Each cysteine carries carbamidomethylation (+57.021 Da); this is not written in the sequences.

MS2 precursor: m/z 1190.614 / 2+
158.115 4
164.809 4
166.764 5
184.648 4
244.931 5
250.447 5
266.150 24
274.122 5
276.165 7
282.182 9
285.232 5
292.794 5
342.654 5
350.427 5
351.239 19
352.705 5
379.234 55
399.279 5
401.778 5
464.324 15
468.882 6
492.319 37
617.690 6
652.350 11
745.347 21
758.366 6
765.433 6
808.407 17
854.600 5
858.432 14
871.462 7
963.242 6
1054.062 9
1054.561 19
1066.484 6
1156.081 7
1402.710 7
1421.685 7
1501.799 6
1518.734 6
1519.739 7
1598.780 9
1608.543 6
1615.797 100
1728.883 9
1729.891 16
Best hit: ICPPAIIPPSFSLEIPNEETR
Reliability: 90%
Other contenders: none
Modified residues: only the fixed ones
Molecular formula: C107H170N26O33S
Calculated monoisotopic mass: 2379.2144 Da
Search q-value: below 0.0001
Organism: Flavobacterium johnsoniae
Order not fixed by the main ion series: I1-C2, P3-I6, S10-E14, P16-E19, T20-R21
Annotated peaks:
| m/z | ion |
|---|---|
| 266.150 | PPA internal |
| 274.122 | b2 |
| 276.165 | y2 |
| 282.182 | PAI internal |
| 379.234 | PPAI internal |
| 492.319 | PPAII internal |
| 652.350 | b6 |
| 745.347 | y6 |
| 765.433 | b7 |
| 808.407 | y14++ |
| 858.432 | y7 |
| 1054.062 | y19++ |
| 1054.561 | y19++ iso1 |
| 1421.685 | y12 |
| 1518.734 | y13 |
| 1519.739 | y13 iso1 |
| 1598.780 | y14-NH3 |
| 1615.797 | y14 |
| 1728.883 | y15 |
| 1729.891 | y15 iso1 |

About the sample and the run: Biological source: Flavobacterium johnsoniae UW101. Sample details: strain: UW101; extract: SDS-PAGE gel bands, trypsin digest. The proteins underwent trypsin digestion. Run on Orbitrap Fusion Lumos.